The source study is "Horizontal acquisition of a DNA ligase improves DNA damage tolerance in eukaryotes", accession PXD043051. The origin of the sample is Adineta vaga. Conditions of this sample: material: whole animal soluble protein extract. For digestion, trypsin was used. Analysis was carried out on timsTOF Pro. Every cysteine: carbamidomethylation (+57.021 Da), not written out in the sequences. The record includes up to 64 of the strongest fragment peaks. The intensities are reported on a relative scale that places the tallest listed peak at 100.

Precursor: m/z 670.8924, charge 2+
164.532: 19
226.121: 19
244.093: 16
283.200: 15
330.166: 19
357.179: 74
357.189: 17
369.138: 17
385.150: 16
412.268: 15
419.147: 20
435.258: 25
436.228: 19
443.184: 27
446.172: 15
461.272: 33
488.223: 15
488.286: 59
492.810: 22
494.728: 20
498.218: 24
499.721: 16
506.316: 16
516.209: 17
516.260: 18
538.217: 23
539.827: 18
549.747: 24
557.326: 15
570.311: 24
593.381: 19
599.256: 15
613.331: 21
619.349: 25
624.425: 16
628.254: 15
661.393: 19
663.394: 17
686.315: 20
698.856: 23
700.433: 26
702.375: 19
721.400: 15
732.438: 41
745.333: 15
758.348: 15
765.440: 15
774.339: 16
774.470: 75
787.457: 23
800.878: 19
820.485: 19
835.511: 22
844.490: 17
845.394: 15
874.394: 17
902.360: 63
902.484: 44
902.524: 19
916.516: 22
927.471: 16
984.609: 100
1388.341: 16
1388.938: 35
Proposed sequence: LNELPIISSLNK
How sure: 70%
Runners-up: LNEPLIISSLNK (confidence 15%); none of these (confidence 15%)
Measured neutral mass: 1339.770 Da
Peak identities for the leading candidate:
461.272  y4
661.393  y6
774.470  y7
984.609  y9
492.810  y9++
557.326  y10++
357.179  b3